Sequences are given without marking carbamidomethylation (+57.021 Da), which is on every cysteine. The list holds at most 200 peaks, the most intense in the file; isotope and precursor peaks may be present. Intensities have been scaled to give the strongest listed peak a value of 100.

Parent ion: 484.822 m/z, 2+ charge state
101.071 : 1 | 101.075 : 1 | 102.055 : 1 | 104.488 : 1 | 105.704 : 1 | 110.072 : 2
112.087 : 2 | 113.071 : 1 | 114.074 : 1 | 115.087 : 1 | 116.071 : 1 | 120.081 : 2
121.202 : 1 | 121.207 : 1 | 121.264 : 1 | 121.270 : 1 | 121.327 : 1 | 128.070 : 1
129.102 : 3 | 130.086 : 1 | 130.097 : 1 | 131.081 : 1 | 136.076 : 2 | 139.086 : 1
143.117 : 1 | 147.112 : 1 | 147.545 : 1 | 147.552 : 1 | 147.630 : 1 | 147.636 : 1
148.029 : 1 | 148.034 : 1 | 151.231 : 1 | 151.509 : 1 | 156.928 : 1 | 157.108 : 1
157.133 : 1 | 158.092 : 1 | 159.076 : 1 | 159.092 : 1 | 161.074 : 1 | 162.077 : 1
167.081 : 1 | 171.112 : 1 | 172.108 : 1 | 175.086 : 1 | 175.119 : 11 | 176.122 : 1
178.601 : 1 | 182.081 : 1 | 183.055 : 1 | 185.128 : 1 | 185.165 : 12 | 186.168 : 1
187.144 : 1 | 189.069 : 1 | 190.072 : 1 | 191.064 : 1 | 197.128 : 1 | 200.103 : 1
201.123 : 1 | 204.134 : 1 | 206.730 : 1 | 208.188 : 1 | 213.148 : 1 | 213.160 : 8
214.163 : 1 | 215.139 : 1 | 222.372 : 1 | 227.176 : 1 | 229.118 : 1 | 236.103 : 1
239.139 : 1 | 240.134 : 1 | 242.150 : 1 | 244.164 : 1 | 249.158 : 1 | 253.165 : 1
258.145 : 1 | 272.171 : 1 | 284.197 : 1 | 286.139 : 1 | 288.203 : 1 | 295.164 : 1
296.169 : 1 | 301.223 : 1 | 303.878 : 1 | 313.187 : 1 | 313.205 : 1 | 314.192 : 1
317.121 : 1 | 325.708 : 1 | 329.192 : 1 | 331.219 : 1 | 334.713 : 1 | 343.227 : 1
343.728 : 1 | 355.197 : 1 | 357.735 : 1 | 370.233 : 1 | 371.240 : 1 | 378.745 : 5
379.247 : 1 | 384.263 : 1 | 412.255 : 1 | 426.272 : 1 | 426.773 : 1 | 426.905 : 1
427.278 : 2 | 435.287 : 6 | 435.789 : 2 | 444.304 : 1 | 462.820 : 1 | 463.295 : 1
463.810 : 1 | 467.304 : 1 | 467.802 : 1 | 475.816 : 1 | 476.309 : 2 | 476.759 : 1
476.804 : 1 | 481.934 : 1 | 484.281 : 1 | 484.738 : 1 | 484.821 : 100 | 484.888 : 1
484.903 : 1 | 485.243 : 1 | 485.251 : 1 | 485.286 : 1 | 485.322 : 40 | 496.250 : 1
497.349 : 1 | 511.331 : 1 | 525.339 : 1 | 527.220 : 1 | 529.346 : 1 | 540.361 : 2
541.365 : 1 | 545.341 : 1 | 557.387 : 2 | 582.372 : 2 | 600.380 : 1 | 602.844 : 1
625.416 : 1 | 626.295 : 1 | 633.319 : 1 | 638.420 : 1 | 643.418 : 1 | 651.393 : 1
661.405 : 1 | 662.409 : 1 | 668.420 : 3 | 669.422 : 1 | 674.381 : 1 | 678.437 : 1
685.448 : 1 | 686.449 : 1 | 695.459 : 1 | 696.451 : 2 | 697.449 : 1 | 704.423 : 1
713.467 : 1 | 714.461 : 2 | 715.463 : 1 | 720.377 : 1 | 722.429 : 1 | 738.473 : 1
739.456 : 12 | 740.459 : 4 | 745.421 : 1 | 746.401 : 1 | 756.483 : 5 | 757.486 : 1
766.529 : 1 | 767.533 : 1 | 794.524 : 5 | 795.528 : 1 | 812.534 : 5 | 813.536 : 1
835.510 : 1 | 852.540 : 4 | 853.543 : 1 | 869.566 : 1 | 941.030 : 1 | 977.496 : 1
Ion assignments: y1 175.119; y2 331.219; y3 444.304; y4 557.387; y5 685.448; y5++ 343.227; y6 756.483; y6++ 378.745; y7 869.566; y7++ 435.287; b2 213.160; b3 284.197; b4 412.255; b5 525.339; b6 638.420; b7 794.524; y1-H2O 157.108; y1-NH3 158.092; y3-NH3 427.278; y4-NH3 540.361; y5-NH3 668.420; y5-NH3++ 334.713; y6-NH3 739.456; y6-NH3++ 370.233; y7-NH3 852.540; y7-NH3++ 426.773; a2 185.165; a4 384.263; a7 766.529; precursor-H2O++ 475.816; precursor-NH3++ 476.309; precursor++ 484.821; internal LA-CO 157.133; internal AQ-CO 172.108; internal LA 185.128; internal AQ 200.103; internal LL 227.176; internal QL 242.150; internal LAQ 313.187; internal LAQL 426.272; internal QLLR 511.331; imm Q 101.071; imm R-NH3 112.087; y1 13C 176.122; a2 13C 186.168; b2 13C 214.163; y5++ 13C 343.728; y6++ 13C 379.247; y7++ 13C 435.789; y4-NH3 13C 541.365; y5-NH3 13C 669.422; y5 13C 686.449; y6-NH3 13C 740.459; y6 13C 757.486; a7 13C 767.533; b7 13C 795.528; y7-NH3 13C 853.543
What it could be:
1) VLAQLLRR [0.99]
Modifications: none
Chemical formula: C43H81N15O10
Calculated monoisotopic mass: 967.6291 Da
Backbone bonds with an ion: 7 of 7
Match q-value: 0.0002
Order not shown by the fragments: none

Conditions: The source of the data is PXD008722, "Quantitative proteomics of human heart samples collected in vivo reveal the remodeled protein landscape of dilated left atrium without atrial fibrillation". organism=Homo sapiens. Recorded for this sample: material: right atrium biopsy; clinical group: mitral valve regurgitation; fraction: 7. Cleaved with trypsin. MS/MS on Q Exactive, fragmentation by HCD.